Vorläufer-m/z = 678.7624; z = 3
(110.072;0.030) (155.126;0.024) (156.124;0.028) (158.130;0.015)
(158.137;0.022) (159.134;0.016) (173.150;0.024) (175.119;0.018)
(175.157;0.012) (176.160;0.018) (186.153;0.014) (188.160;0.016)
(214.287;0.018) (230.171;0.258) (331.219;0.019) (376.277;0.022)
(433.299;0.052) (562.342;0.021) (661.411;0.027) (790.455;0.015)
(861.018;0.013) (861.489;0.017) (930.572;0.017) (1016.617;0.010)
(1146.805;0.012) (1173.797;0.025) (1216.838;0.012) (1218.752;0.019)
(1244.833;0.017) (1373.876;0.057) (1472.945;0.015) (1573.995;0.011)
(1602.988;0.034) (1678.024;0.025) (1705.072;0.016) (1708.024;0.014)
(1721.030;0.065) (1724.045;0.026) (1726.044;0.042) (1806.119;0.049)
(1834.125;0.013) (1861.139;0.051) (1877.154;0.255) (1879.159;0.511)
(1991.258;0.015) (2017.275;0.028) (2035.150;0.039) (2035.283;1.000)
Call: (tmt)-TQK(tmt)K(tmt)AEVEGK(tmt) (prob. 0.90)
Molecular formula: C79[13C]16H164N18[15N]4O25
Matched intensity: 19%
Bond coverage: 8 of 9
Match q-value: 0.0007
Protein: Heterogeneous nuclear ribonucleoprotein U (HNRNPU, Q00839)
Position in protein: 617-626
Precursor neutral mass: 2033.265 Da
Peak assignments:
- intact tag, 230.171
- b1, 331.219
- y1, 376.277
- y2, 433.299
- y3, 562.342
- y4, 661.411
- y5, 790.455
- y6, 861.489
- b4, 1173.797
- a5, 1216.838
- y7, 1218.752
- b5, 1244.833
- b6, 1373.876
- b7, 1472.945

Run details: The sample analysed here came from Homo sapiens. Sample details: strain: iPSC line with NKX2-1 GFP and SFTPC tdTomato reporters; material: iPSC-derived alveolar epithelial type 2 cells; genotype: doxycycline-inducible KRAS G12D in AAVS1; extract: whole proteome; tmt mix: doxycycline vs vehicle. Proteins were cut into peptides with trypsin. What were the spectra measured on? Q Exactive HF-X. Note that fragments of known charge are reported as if singly charged.